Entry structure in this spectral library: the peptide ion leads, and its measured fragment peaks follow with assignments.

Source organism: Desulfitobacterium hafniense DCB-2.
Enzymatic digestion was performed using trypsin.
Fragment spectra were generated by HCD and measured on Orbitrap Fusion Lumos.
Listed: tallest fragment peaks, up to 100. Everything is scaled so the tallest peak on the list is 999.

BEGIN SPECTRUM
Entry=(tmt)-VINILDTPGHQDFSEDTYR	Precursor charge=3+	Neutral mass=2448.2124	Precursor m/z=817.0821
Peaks
(110.072,659) <imm H>
(120.081,66) <imm F>
(136.076,131) <imm Y>
(150.066,28)
(155.082,35) <int PG>
(155.093,69)
(158.093,72) <y1-NH3>
(167.093,96) <int GH-CO>
(171.113,34)
(175.119,274) <y1>
(176.160,27)
(178.252,297)
(183.114,29)
(188.160,39)
(189.087,34) <int DT-CO>
(195.088,98) <int GH>
(199.072,50) <int DT-H2O>
(200.140,43) <int IN-CO>
(201.124,25) <int LD-CO>
(206.093,35)
(217.083,71) <int DT>
(228.135,131) <int IN>
(229.119,64) <int LD>
(230.171,523) <cleaved tag>
(230.177,30)
(235.108,34) <int FS>
(237.124,61) <int TY-CO>
(244.093,44) <int QD>
(249.099,57)
(264.146,91)
(265.119,33) <int TY>
(266.125,73) <int HQ>
(292.141,131) <int PGH>
(301.245,280) <a1>
(309.168,36)
(321.157,84) <y2-NH3>
(328.255,35)
(329.240,512) <b1>
(331.219,25)
(332.110,34) <int SED>
(338.183,57) <y2>
(343.255,26)
(359.214,44)
(363.141,27)
(376.277,108)
(381.153,51) <int HQD>
(390.236,35)
(395.205,49)
(414.329,54) <a2>
(420.200,42) <int PGHQ>
(422.205,35) <y3-NH3>
(430.251,33)
(438.174,39) <int GHQD>
(439.231,466) <y3>
(442.324,292) <b2>
(461.169,25)
(528.375,60) <a3>
(535.227,55) <int PGHQD>
(537.232,38) <y4-NH3>
(539.278,29)
(554.259,108) <y4>
(555.363,31)
(556.368,999) <b3>
(564.802,41)
(591.303,26)
(631.758,36)
(632.260,76)
(641.457,230) <a4>
(649.276,39) <y10^2>
(660.270,28)
(669.452,612) <b4>
(683.301,56) <y5>
(690.371,36)
(704.406,42)
(726.313,37) <y12^2>
(770.333,145) <y6>
(782.536,159) <b5>
(789.412,34)
(897.563,585) <b6>
(899.392,35) <y7-H2O>
(917.402,421) <y7>
(930.549,61)
(954.586,60)
(970.617,27) <a7>
(975.541,42)
(980.599,60) <b7-H2O>
(998.611,151) <b7>
(1015.403,30) <y8-NH3>
(1032.429,340) <y8>
(1125.455,27)
(1142.478,62) <y9-H2O>
(1143.464,198) <y9-NH3>
(1152.685,75) <b9>
(1160.488,299) <y9>
(1206.593,36)
(1297.543,49) <y10>
(1354.567,111) <y11>
(1444.810,29)
(1451.622,94) <y12>
(1452.626,112) <y12 13C>
END SPECTRUM
Reliability: confident

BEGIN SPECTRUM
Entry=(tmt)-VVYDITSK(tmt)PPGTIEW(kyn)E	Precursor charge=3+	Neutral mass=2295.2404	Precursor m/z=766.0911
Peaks
(102.055,23) <imm E>
(120.045,66)
(136.076,86) <imm Y>
(146.061,212)
(148.061,37) <y1>
(155.082,34)
(163.087,93)
(174.056,517)
(176.160,23)
(178.253,43)
(187.145,30)
(188.160,46)
(191.082,32)
(209.057,33)
(215.140,43)
(228.135,26)
(229.168,23)
(230.171,999) <cleaved tag>
(238.120,70) <int PGT-H2O>
(243.135,34)
(252.135,40) <int PPG>
(256.130,94) <int PGT>
(257.093,24)
(285.088,31)
(301.245,188) <a1>
(302.115,84)
(303.099,96)
(309.157,30)
(310.105,25)
(313.245,71)
(320.126,27) <y2-H2O>
(323.209,25)
(325.189,64)
(329.240,328) <b1>
(335.173,82)
(338.136,45) <y2>
(341.220,46)
(351.204,26)
(353.184,112) <int PPGT>
(369.215,33) <int PGTI>
(376.278,33)
(394.247,31)
(400.314,40) <a2>
(420.263,33)
(422.242,23)
(428.309,271) <b2>
(438.273,87)
(445.300,56)
(448.257,29)
(466.268,69) <int PPGTI>
(498.258,40) <int PGTIE>
(515.285,23)
(518.352,24)
(528.337,25) <int TSK(tmt)-H2O>
(546.348,45) <int TSK(tmt)>
(563.379,25) <a3>
(567.316,65)
(591.373,100) <b3>
(595.311,111) <int PPGTIE>
(612.338,99)
(631.437,35)
(659.432,34) <int ITSK(tmt)>
(659.914,24)
(668.414,28)
(668.919,337)
(673.911,78) <b8-H2O^2>
(682.916,419) <b8^2>
(688.333,24) <int PGTIEW(kyn)>
(706.401,653) <b4>
(731.443,28) <b9^2>
(785.386,94)
(808.480,55) <b11^2>
(819.485,168) <b5>
(835.387,42) <y7>
(836.996,44)
(845.007,61)
(845.508,69)
(850.000,43) <b12-H2O^2>
(859.004,78) <b12^2>
(859.506,94) <b12^2 13C>
(901.549,32)
(909.528,34)
(914.428,38) <y8-H2O>
(916.048,24)
(920.532,98) <b6>
(932.440,233) <y8>
(937.523,40)
(980.069,23) <b14^2>
(980.571,35) <b14^2 13C>
(989.557,42) <b7-H2O>
(1006.580,42)
(1007.569,71) <b7>
(1024.592,171)
(1036.592,50)
(1179.702,32)
(1189.681,34)
(1206.698,30)
(1207.699,53)
(1210.706,25)
(1364.823,34) <b8>
END SPECTRUM
Reliability: probable